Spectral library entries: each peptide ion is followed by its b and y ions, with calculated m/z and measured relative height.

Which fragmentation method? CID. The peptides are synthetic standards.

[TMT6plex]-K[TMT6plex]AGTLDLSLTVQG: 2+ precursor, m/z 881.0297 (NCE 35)
• (522.8263 0.44) [b6 2+]
• (579.3683 0.13) [b7 2+]
• (587.4281 0.10) [b1]
• (622.8843 0.33) [b8 2+]
• (658.4652 0.05) [b2]
• (679.4264 0.44) [b9 2+]
• (715.4867 0.02) [b3]
• (717.4141 0.06) [y7]
• (729.9503 1.00) [b10 2+]
• (779.4844 0.54) [b11 2+]
• (816.5344 0.05) [b4]
• (843.5137 0.95) [b12 2+]
• (929.6184 0.05) [b5]
• (1044.6454 0.22) [b6]
• (1157.7294 0.11) [b7]
• (1174.6313 0.03) [y12]
• (1244.7615 0.06) [b8]
• (1357.8456 0.10) [b9]
• (1458.8932 0.06) [b10]
• (1557.9617 0.05) [b11]

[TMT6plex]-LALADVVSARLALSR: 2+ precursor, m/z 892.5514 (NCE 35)
• (343.2543 0.10) [b1]
• (414.2914 0.14) [b2]
• (446.2722 0.02) [y4]
• (527.3754 0.15) [b3]
• (536.3353 0.15) [y10 2+]
• (559.3562 0.06) [y5]
• (593.8488 0.02) [y11 2+]
• (598.4125 0.12) [b4]
• (613.3770 0.03) [b10 2+]
• (669.9189 0.01) [b11 2+]
• (685.9094 0.04) [y13 2+]
• (705.4375 0.04) [b12 2+]
• (713.4395 1.00) [b5]
• (715.4573 0.02) [y6]
• (721.4279 0.05) [y14 2+]
• (761.9796 0.07) [b13 2+]
• (786.4944 0.04) [y7]
• (805.4955 0.14) [b14 2+]
• (812.5079 0.09) [b6]
• (873.5265 0.05) [y8]
• (911.5764 0.09) [b7]
• (972.5949 0.04) [y9]
• (998.6083 0.03) [b8]
• (1071.6633 0.70) [y10]
• (1186.6902 0.07) [y11]
• (1225.7466 0.05) [b10]
• (1257.7274 0.03) [y12]
• (1338.8307 0.03) [b11]
• (1370.8114 0.03) [y13]
• (1409.8678 0.03) [b12]
• (1441.8485 0.04) [y14]
• (1522.9518 0.03) [b13]
• (1609.9839 0.11) [b14]

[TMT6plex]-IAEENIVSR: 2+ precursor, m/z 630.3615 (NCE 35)
• (262.1510 0.04) [y2]
• (343.2543 0.37) [b1]
• (361.2194 0.04) [y3]
• (414.2914 0.21) [b2]
• (474.3035 0.06) [y4]
• (543.3340 0.47) [b3]
• (588.3464 0.46) [y5]
• (672.3766 0.38) [b4]
• (717.3890 0.40) [y6]
• (786.4195 0.60) [b5]
• (846.4316 0.22) [y7]
• (899.5035 0.55) [b6]
• (917.4687 1.00) [y8]
• (998.5720 0.35) [b7]
• (1085.6040 0.25) [b8]

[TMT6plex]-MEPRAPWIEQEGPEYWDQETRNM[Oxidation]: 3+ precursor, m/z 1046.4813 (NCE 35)
• (361.2107 0.07) [b1]
• (372.2072 0.03) [b4 2+]
• (490.2533 0.55) [b2]
• (537.2449 0.14) [y4]
• (549.2918 0.07) [b7 2+]
• (605.8339 0.10) [b8 2+]
• (670.3552 0.38) [b9 2+]
• (734.3845 0.34) [b10 2+]
• (743.4072 0.07) [b4]
• (794.3461 0.45) [y6]
• (798.9057 0.69) [b11 2+]
• (814.4443 0.07) [b5]
• (827.4164 0.24) [b12 2+]
• (875.9429 0.07) [b13 2+]
• (909.3730 0.14) [y7]
• (940.4641 0.52) [b14 2+]
• (964.3918 0.03) [y15 2+]
• (1021.9958 0.14) [b15 2+]
• (1095.4524 0.17) [y8]
• (1097.5763 0.07) [b7]
• (1115.0354 0.24) [b16 2+]
• (1172.5490 1.00) [b17 2+]
• (1210.6604 0.10) [b8]
• (1236.5782 0.17) [b18 2+]
• (1258.5157 0.17) [y9]
• (1301.0995 0.52) [b19 2+]
• (1324.5953 0.90) [y21 2+]
• (1339.7030 0.14) [b9]
• (1351.6234 0.07) [b20 2+]
• (1389.1167 0.03) [y22 2+]
• (1429.6740 0.03) [b21 2+]
• (1467.7616 0.07) [b10]
• (1484.6111 0.10) [y11]
• (1486.6954 0.03) [b22 2+]
• (1541.6326 0.21) [y12]
• (1596.8042 0.10) [b11]
• (1653.8257 0.10) [b12]

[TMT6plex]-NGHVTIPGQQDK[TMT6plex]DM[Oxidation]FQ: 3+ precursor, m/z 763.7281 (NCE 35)
• (269.6504 0.02) [b3 2+]
• (294.1448 0.02) [y2]
• (319.1846 0.01) [b4 2+]
• (369.7084 0.06) [b5 2+]
• (401.2346 0.02) [b2]
• (426.2505 0.03) [b6 2+]
• (441.1802 0.02) [y3]
• (474.7769 0.01) [b7 2+]
• (538.2935 0.06) [b3]
• (556.2072 0.02) [y4]
• (567.3169 0.03) [b9 2+]
• (578.7789 0.02) [y7 2+]
• (631.3462 0.04) [b10 2+]
• (637.3619 0.05) [b4]
• (642.8082 0.01) [y8 2+]
• (688.8596 0.05) [b11 2+]
• (719.8453 1.00) [y10 2+]
• (738.4096 0.08) [b5]
• (776.3874 0.03) [y11 2+]
• (851.4937 0.42) [b6]
• (867.4886 0.08) [b12 2+]
• (876.4454 0.01) [y13 2+]
• (913.4651 0.04) [y5]
• (925.0021 0.08) [b13 2+]
• (998.5198 0.08) [b14 2+]
• (1005.5679 0.01) [b8]
• (1028.4921 0.04) [y6]
• (1072.0540 0.04) [b15 2+]
• (1133.6265 0.01) [b9]
• (1156.5505 0.02) [y7]
• (1438.6833 0.08) [y10]

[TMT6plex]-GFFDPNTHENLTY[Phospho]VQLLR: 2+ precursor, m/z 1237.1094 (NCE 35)
• (434.2601 0.04) [b2]
• (529.3456 0.02) [y4]
• (581.3285 0.06) [b3]
• (628.4141 0.02) [y5]
• (696.3555 1.00) [b4]
• (793.4082 0.02) [b5]
• (840.9089 0.01) [y13 2+]
• (871.4437 0.02) [y6]
• (889.4353 0.04) [y14 2+]
• (907.4511 0.03) [b6]
• (946.9487 0.02) [y15 2+]
• (972.4914 0.04) [y7]
• (1008.4988 0.04) [b7]
• (1036.9695 0.02) [b15 2+]
• (1085.5754 0.03) [y8]
• (1094.0172 0.02) [y17 2+]
• (1145.5577 0.05) [b8]
• (1150.0535 0.03) [b17 2+]
• (1199.6184 0.10) [y9]
• (1274.6003 0.06) [b9]
• (1328.6610 0.02) [y10]
• (1388.6432 0.03) [b10]
• (1465.7198 0.04) [y11]
• (1501.7273 0.02) [b11]
• (1566.7676 0.04) [y12]
• (1602.7750 0.01) [b12]
• (1680.8105 0.15) [y13]
• (1777.8633 0.63) [y14]
• (1892.8903 0.02) [y15]

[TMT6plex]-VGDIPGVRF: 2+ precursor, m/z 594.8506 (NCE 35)
• (329.2386 0.04) [b1]
• (386.2601 0.02) [b2]
• (430.7349 0.04) [y8 2+]
• (501.2870 1.00) [b3]
• (512.3110 0.14) [b8 2+]
• (575.3300 0.08) [y5]
• (614.3711 0.12) [b4]
• (688.4141 0.90) [y6]
• (768.4453 0.04) [b6]
• (803.4410 0.01) [y7]
• (860.4625 0.08) [y8]
• (867.5137 0.05) [b7]

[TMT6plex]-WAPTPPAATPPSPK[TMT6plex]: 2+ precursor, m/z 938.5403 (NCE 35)
• (376.2757 0.05) [y1]
• (416.2495 0.22) [b1]
• (473.3285 0.28) [y2]
• (487.2866 0.48) [b2]
• (560.3605 0.11) [y3]
• (584.3394 0.02) [b3]
• (596.3504 0.20) [y10 2+]
• (657.4133 0.15) [y4]
• (685.3871 0.41) [b4]
• (695.4006 0.04) [y12 2+]
• (730.9192 0.09) [y13 2+]
• (754.4661 1.00) [y5]
• (855.5137 0.18) [y6]
• (926.5508 0.03) [y7]
• (950.5297 0.05) [b7]
• (997.5880 0.02) [y8]
• (1021.5668 0.17) [b8]
• (1094.6407 0.06) [y9]
• (1122.6145 0.47) [b9]
• (1191.6935 0.45) [y10]
• (1292.7412 0.02) [y11]
• (1389.7939 0.38) [y12]
• (1403.7521 0.08) [b12]
• (1460.8311 0.07) [y13]

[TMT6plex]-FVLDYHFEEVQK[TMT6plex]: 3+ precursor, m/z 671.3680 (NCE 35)
• (302.2050 0.02) [y3 2+]
• (376.2757 0.25) [y1]
• (377.2386 0.06) [b1]
• (476.3070 0.03) [b2]
• (502.7738 0.44) [b6 2+]
• (504.3343 0.45) [y2]
• (504.7818 0.13) [y6 2+]
• (573.3113 0.07) [y7 2+]
• (576.3080 0.23) [b7 2+]
• (589.3911 0.04) [b3]
• (603.4027 0.25) [y3]
• (640.8293 0.39) [b8 2+]
• (654.8429 1.00) [y8 2+]
• (704.4180 0.84) [b4]
• (705.3506 0.89) [b9 2+]
• (712.3564 0.02) [y9 2+]
• (732.4453 0.25) [y4]
• (754.8848 0.40) [b10 2+]
• (768.8984 0.04) [y10 2+]
• (818.4326 0.11) [y11 2+]
• (861.4879 0.25) [y5]
• (867.4814 0.25) [b5]
• (1004.5403 0.06) [b6]
• (1008.5563 0.24) [y6]
• (1151.6086 0.01) [b7]

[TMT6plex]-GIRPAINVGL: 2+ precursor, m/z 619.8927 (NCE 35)
• (189.1234 0.02) [y2]
• (287.1917 0.05) [b1]
• (288.1918 0.03) [y3]
• (362.7370 0.05) [b5 2+]
• (400.2757 0.09) [b2]
• (402.2347 0.03) [y4]
• (419.2790 0.06) [b6 2+]
• (420.2585 0.02) [y8 2+]
• (476.8005 0.99) [y9 2+]
• (515.3188 0.03) [y5]
• (525.8347 0.34) [b8 2+]
• (554.3455 1.00) [b9 2+]
• (556.3768 0.18) [b3]
• (586.3559 0.16) [y6]
• (653.4296 0.01) [b4]
• (683.4086 0.07) [y7]
• (724.4667 0.02) [b5]
• (837.5508 0.08) [b6]
• (839.5098 0.05) [y8]
• (951.5937 0.17) [b7]
• (952.5938 0.14) [y9]
• (1050.6621 0.04) [b8]
• (1107.6836 0.03) [b9]

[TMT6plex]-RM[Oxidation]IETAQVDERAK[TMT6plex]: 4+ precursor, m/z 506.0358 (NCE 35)
• (302.2106 0.05) [y3 2+]
• (366.7319 1.00) [y4 2+]
• (447.3128 0.02) [y2]
• (537.8089 0.02) [y7 2+]
• (623.8513 0.03) [y9 2+]
• (645.3397 0.77) [b9 2+]
• (646.3908 0.14) [b3]

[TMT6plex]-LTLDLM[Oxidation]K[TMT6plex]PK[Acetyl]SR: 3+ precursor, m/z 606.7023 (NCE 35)
• (175.1190 0.01) [y1]
• (343.2543 0.06) [b1]
• (443.7872 0.03) [y5 2+]
• (444.3019 0.05) [b2]
• (517.3049 0.03) [y6 2+]
• (529.3093 0.12) [y4]
• (557.3860 0.05) [b3]
• (573.8469 0.72) [y7 2+]
• (631.3604 0.05) [y8 2+]
• (645.3988 0.22) [b7 2+]
• (672.4130 1.00) [b4]
• (687.9025 0.02) [y9 2+]
• (738.4263 0.11) [y10 2+]
• (778.9780 0.03) [b9 2+]
• (785.4970 0.04) [b5]
• (822.4940 0.12) [b10 2+]
• (886.5671 0.02) [y5]

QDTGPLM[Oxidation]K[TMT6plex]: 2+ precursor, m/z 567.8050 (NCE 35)
• (244.0928 0.08) [b2]
• (345.1405 0.07) [b3]
• (367.2276 0.44) [y4 2+]
• (376.2757 1.00) [y1]
• (395.7383 0.30) [y5 2+]
• (402.1619 0.07) [b4]
• (446.2622 0.70) [y6 2+]
• (499.2147 0.02) [b5]
• (503.7757 0.08) [y7 2+]
• (523.3112 0.92) [y2]
• (612.2988 0.05) [b6]
• (636.3952 0.07) [y3]
• (733.4479 0.25) [y4]
• (759.3342 0.10) [b7]
• (790.4694 0.20) [y5]
• (891.5171 0.11) [y6]

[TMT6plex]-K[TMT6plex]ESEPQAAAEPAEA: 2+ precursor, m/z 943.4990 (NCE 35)
• (387.1874 0.15) [y4]
• (516.2300 0.02) [y5]
• (587.2672 0.04) [y6]
• (614.8505 0.24) [b7 2+]
• (650.3691 0.42) [b8 2+]
• (685.8876 0.45) [b9 2+]
• (716.4707 0.05) [b2]
• (750.4089 1.00) [b10 2+]
• (798.9353 0.11) [b11 2+]
• (803.5027 0.09) [b3]
• (834.4539 0.17) [b12 2+]
• (898.9752 0.30) [b13 2+]
• (932.5453 0.05) [b4]
• (954.4527 0.06) [y10]
• (1157.6566 0.08) [b6]
• (1228.6937 0.11) [b7]
• (1299.5699 0.14) [y13]
• (1370.7679 0.17) [b9]
• (1499.8105 0.57) [b10]